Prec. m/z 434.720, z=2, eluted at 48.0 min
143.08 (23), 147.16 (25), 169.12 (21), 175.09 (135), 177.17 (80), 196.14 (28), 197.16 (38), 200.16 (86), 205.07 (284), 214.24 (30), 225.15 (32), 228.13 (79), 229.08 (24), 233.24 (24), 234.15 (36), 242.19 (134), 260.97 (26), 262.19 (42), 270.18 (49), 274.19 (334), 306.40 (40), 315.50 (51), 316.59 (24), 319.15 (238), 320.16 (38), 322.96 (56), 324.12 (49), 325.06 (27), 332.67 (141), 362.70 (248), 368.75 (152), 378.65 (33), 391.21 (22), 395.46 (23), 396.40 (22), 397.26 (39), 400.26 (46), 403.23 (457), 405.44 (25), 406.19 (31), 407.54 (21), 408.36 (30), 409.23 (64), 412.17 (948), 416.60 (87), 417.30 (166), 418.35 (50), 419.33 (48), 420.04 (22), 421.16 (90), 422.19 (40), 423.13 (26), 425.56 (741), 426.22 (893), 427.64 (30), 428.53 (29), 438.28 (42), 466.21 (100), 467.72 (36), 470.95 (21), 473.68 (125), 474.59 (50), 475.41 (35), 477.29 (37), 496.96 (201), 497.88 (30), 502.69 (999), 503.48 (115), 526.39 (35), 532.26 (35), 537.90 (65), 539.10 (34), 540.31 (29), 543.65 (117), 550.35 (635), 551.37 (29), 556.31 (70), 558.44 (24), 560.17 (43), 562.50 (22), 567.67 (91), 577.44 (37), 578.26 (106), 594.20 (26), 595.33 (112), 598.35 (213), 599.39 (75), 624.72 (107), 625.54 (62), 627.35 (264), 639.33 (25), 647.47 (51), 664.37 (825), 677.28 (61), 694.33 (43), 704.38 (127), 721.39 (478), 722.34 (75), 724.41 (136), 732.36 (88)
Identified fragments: 175.09 y1; 274.19 y2; 403.23 y3; 550.35 y4; 664.37 y5; 332.67 y5++; 721.39 y6; 205.07 b2; 319.15 b3; 466.21 b4; 595.33 b5; 694.33 b6; 532.26 y4-H2O; 704.38 y6-NH3; 578.26 b5-NH3; 677.28 b6-NH3; 177.17 a2; 425.56 precursor-H2O++; 551.37 y4 13C; 722.34 y6 13C
What it could be: {"FGNFEVR": 0.99}
Modifications: none
Elemental formula: C40H57N11O11
Monoisotopic mass: 867.4239 Da
Intensity explained: 40%
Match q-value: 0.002
Source protein: DNA-binding protein HU (hup, Q99U17)
Residues: 47-53
Species: Staphylococcus aureus
Neutral mass: 867.425 Da
Cleavage: one end was not made by the enzyme

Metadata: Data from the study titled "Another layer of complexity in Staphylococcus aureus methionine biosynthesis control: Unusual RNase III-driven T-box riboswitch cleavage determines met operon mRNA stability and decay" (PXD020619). The sample was obtained from Staphylococcus aureus subsp. aureus str. Newman. Sample details: strain: Newman; material: cells; medium: chemically defined medium without methionine; treatment: methionine addition after methionine deprivation; dose: 10 mM methionine; time: 240 min after methionine addition; method: Orbitrap Elite, label-free. Proteolytic enzyme: trypsin. Fragmentation mode: CID. Fragments were measured at unit resolution, so match them within 0.5 m/z.